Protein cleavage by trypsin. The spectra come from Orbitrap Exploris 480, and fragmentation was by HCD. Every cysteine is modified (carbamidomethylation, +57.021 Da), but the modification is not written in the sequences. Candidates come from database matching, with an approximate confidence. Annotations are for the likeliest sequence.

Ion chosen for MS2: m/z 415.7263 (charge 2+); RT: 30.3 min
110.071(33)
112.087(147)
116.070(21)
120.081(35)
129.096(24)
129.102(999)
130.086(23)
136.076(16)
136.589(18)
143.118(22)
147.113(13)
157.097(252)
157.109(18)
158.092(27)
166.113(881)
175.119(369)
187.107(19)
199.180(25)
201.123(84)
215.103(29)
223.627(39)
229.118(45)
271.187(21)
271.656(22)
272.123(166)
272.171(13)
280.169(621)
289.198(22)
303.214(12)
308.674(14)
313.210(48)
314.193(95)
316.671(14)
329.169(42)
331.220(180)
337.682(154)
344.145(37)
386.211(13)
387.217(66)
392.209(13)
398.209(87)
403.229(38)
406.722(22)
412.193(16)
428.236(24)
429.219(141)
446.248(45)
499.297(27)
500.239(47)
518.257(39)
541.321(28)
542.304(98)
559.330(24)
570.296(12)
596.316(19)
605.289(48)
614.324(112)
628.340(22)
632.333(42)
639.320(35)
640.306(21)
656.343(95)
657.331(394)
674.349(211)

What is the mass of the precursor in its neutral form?
The m/z less the proton mass (1.00728), all multiplied by 2, is 829.438 Da.

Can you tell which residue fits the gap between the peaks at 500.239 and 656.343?
The spacing of 156.104 matches arginine (R), whose residue mass is 156.101.

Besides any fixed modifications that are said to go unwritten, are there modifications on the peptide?
Negative.

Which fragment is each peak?
- R-NH3 immonium, 112.087
- a2, 129.102
- b2, 157.097
- y1-H2O, 157.109
- y1-NH3, 158.092
- y1, 175.119
- int. VD-CO, 187.107
- int. DI-CO, 201.123
- int. VD, 215.103
- int. DI, 229.118
- y4-NH3(2+), 271.656
- b3, 272.123
- y4(2+), 280.169
- y2-H2O, 313.210
- y2-NH3, 314.193
- y5-NH3(2+), 329.169
- y2, 331.220
- y5(2+), 337.682
- int. DID, 344.145
- y6(2+), 387.217
- prec-H2O(2+), 406.722
- y3-H2O, 428.236
- y3-NH3, 429.219
- y3, 446.248
- b5, 500.239
- y4-H2O, 541.321
- y4-NH3, 542.304
- y4, 559.330
- a6, 628.340
- b6, 656.343
- y5-NH3, 657.331
- y5, 674.349

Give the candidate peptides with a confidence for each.
GVDIDRR
P(correct): 0.99